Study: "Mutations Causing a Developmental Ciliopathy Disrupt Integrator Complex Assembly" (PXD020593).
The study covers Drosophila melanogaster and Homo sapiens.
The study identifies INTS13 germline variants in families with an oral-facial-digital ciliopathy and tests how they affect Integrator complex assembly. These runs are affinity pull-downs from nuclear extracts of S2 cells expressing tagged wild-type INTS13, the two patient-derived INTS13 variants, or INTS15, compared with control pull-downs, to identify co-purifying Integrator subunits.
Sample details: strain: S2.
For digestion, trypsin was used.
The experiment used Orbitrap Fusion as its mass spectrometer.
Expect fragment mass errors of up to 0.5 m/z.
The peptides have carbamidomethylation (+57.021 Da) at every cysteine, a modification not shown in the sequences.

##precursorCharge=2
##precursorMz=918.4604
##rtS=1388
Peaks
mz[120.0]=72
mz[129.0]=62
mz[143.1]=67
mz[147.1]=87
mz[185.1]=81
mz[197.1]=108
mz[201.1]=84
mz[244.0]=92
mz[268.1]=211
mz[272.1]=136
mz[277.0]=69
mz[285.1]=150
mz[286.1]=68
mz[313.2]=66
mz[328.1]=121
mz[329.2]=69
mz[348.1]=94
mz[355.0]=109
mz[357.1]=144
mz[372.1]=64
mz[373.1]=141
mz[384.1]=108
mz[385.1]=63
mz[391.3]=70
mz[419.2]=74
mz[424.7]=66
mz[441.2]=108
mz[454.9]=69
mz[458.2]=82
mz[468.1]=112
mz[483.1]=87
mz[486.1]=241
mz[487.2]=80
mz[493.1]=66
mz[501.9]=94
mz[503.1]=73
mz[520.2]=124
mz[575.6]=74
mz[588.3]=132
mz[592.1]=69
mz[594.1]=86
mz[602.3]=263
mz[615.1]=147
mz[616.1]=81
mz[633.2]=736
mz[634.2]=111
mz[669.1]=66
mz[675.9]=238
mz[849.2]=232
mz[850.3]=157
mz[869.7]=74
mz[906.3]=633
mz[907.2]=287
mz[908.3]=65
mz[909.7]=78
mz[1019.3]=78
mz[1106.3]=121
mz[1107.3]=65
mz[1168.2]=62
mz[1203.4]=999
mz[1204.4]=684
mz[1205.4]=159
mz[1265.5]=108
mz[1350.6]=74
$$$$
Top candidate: LTAAEFPSLGPSASASSSR (confidence 0.99)
Mods: none
Elemental formula: C78H126N22O29
Monoisotopic mass: 1834.9061 Da
Error: +0.1 ppm
Explained intensity: 65%
Backbone bonds with an ion: 9 of 18
Measured neutral mass: 1834.906 Da
Marked peaks: 120.0 imm F; 197.1 b2-H2O; 244.0 y2-H2O; 268.1 b3-H2O; 286.1 b3; 357.1 b4; 419.2 y4-NH3; 458.2 a5; 468.1 b5-H2O; 486.1 b5; 487.2 b5 M+1; 594.1 y6; 602.3 y13++; 615.1 b6-H2O; 633.2 b6; 634.2 b6 M+1; 675.9 y14++; 849.2 y9; 850.3 y9 M+1; 906.3 y10; 907.2 y10 M+1; 1019.3 y11; 1106.3 y12; 1107.3 y12 M+1; 1203.4 y13; 1204.4 y13 M+1; 1350.6 y14